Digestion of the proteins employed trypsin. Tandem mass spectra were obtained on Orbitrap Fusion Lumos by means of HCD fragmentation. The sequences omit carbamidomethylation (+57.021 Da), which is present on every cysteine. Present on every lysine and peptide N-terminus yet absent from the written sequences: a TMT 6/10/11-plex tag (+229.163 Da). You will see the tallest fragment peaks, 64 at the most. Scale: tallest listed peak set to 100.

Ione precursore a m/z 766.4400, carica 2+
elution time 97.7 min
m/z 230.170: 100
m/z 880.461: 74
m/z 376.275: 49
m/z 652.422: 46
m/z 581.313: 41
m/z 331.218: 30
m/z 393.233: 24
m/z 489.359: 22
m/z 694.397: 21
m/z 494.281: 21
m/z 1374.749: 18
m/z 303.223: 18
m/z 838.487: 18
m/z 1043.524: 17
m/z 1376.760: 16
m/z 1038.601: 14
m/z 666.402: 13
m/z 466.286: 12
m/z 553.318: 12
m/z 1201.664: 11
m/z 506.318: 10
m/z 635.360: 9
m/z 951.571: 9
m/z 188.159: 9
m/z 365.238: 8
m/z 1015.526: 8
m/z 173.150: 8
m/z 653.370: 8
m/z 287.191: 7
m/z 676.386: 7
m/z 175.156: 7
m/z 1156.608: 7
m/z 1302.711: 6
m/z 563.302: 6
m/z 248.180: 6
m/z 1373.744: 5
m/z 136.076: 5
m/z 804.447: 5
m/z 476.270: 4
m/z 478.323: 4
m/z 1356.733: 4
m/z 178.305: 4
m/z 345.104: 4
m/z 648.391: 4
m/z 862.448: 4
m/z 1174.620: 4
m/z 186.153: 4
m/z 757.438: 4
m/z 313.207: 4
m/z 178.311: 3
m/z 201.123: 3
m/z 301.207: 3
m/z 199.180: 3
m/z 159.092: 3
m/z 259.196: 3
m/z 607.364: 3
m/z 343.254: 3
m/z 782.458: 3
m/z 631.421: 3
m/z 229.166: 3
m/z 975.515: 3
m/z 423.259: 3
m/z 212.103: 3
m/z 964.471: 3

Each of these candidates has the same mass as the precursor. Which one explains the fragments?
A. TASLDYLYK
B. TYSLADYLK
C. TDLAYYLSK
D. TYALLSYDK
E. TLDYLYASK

B fits best. The counts of b and y ions that match are 6 for A, 14 for B, 4 for C, 6 for D and 4 for E.

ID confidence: confident, 99%
Peak identities: 376.28 = y1, 489.36 = y2, 652.42 = y3, 838.49 = y5, 951.57 = y6, 1038.60 = y7, 1201.66 = y8, 331.22 = b1, 494.28 = b2, 581.31 = b3, 694.40 = b4, 880.46 = b6, 1043.52 = b7, 1156.61 = b8, 476.27 = b2-H2O, 563.30 = b3-H2O, 676.39 = b4-H2O, 862.45 = b6-H2O, 303.22 = a1, 466.29 = a2, 553.32 = a3, 666.40 = a4, 1015.53 = a7, 757.44 = prec-H2O(2+), 201.12 = int. SL, 136.08 = imm(Y), 230.17 = intact tag